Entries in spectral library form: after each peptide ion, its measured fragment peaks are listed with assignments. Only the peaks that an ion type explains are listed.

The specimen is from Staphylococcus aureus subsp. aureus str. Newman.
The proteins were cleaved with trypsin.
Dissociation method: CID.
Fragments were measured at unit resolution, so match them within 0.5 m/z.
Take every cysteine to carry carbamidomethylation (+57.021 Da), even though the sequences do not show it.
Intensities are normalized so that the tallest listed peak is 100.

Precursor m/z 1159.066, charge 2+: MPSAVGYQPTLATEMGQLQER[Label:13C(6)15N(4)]
1) [1483.85,100] y13
2) [1484.89,49] y13 M+1
3) [1832.09,23] y16
4) [1101.54,22] y9
5) [1612.00,19] y14
6) [1172.65,16] y10
7) [834.49,13] b8
8) [1833.10,12] y16 M+1
9) [871.59,10] y7
10) [1594.87,9] y14-NH3
11) [740.49,9] y6
12) [1000.59,9] y8
13) [1285.69,7] y11
14) [1093.68,6] y20^2
15) [706.43,6] b7
16) [1612.92,5] y14 M+1
17) [835.52,5] b8 M+1
18) [1465.90,5] y13-H2O
19) [1145.63,4] b11
20) [816.44,4] b8-H2O
21) [1127.63,4] b11-H2O
22) [1577.91,4] b15
23) [741.42,3] y6 M+1
24) [872.53,3] y7 M+1
25) [1774.99,3] y15
26) [1286.85,3] y11 M+1
27) [1593.92,3] y14-H2O
28) [1595.98,3] y14-NH3 M+1
29) [931.47,2] b9
30) [1173.67,2] y10 M+1
31) [1578.91,2] b15 M+1
32) [707.38,2] b7 M+1
P(correct): 99%